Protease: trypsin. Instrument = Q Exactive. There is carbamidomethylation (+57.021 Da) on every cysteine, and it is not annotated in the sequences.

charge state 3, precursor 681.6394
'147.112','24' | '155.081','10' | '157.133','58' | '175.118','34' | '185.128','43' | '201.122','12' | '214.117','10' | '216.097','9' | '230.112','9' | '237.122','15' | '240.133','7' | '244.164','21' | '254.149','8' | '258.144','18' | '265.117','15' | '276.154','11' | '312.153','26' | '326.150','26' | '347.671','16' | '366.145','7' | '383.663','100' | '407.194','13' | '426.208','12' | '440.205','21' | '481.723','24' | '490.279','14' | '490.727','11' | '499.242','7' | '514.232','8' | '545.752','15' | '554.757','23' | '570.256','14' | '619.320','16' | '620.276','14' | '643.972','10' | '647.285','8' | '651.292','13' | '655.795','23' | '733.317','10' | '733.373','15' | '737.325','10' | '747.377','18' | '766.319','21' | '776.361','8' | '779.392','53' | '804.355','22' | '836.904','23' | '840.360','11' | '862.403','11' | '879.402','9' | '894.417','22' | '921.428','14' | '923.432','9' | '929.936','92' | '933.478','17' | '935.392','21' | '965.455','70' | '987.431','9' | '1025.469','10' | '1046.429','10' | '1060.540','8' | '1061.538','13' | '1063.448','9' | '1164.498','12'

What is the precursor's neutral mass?
2041.896 Da. Working: subtract the proton mass 1.00728 from the m/z, then multiply by 3.

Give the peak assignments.
147.112 = y1 +K, 276.154 = y2 +E, 407.194 = y3 +M, 570.256 = y4 +Y, 733.317 = y5 +Y, 804.355 = y6 +A, 935.392 = y7 +M, 1063.448 = y8 +Q, 1164.498 = y9 +T, 514.232 = b4, 651.292 = b5 +H, 326.150 = b5(2+), 766.319 = b6 +D, 383.663 = b6(2+), 879.402 = b7 +L, 440.205 = b7(2+), 490.727 = b8(2+) +T, 554.757 = b9(2+) +Q, 620.276 = b10(2+) +M, 655.795 = b11(2+) +A, 737.325 = b12(2+) +Y, 258.144 = y2-18, 1046.429 = y8-17, 481.723 = b8-18(2+), 545.752 = b9-18(2+), 647.285 = b11-17(2+), 366.145 = MAY internal

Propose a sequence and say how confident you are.
DNRQHDLTQMAYYMEK 0.99
Probably co-isolated: EGSQLKPQIQSVQMAIER (3+, m/z 681.36): 175.118 = y1, 619.320 = y5, 747.377 = y6, 933.478 = y8, 1061.538 = y9